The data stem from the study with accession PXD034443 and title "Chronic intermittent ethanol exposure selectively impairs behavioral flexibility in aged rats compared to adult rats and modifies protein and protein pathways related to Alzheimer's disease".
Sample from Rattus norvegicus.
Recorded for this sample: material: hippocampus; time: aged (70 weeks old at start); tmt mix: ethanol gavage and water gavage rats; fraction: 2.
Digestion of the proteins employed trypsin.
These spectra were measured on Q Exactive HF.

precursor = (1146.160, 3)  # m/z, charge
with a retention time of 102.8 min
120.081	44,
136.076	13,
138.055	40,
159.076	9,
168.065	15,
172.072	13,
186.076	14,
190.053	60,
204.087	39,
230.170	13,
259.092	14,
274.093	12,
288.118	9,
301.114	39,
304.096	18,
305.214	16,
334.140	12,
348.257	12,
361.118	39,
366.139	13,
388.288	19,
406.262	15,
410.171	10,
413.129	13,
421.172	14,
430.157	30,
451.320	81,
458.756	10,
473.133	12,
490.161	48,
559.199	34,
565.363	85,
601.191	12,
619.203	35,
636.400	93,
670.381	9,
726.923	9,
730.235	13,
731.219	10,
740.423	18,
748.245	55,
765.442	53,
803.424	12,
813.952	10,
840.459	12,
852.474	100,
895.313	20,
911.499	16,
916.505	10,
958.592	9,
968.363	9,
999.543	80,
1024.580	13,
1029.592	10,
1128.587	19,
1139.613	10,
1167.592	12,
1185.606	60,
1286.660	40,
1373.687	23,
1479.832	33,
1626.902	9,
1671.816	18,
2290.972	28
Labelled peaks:
y1 +K[TMTpro]: 451.320
y2 +N: 565.363
y3 +A: 636.400
y4 +E: 765.442
y5 +S: 852.474
y6 +F: 999.543
y7 +E: 1128.587
y8 +G: 1185.606
y9 +T: 1286.660
y10 +S: 1373.687
b1 +[Acetyl]-M[Oxidation]: 190.053
b2 +N: 304.096
b3 +G: 361.118
b4 +E: 490.161
b5 +E: 619.203
b6 +E: 748.245
b7 +F: 895.313
y8-H2O: 1167.592
b4-NH3: 473.133
b5-H2O: 601.191
b6-H2O: 730.235
b6-NH3: 731.219
int. TG: 159.076
int. NG: 172.072
int. EE: 259.092
int. TGE: 288.118
int. NGE: 301.114
int. FDA: 334.140
int. FFD: 410.171
int. TGFD: 421.172
int. NGEE: 430.157
F immonium: 120.081
tag ion: 305.214
Interpretation: [Acetyl]-M[Oxidation]NGEEEFFDAVTGFDSDNSTGEFSEANK[TMTpro]
Confidence: 0.99
Chemical formula: C140[13C]7H211N33[15N]2O58S; Calculated monoisotopic mass: 3435.4533 Da; Matched intensity: 70%; Backbone bonds with an ion: 17 of 27; Precursor neutral mass: 3435.458 Da; Residues whose order the peaks leave open: F8-N18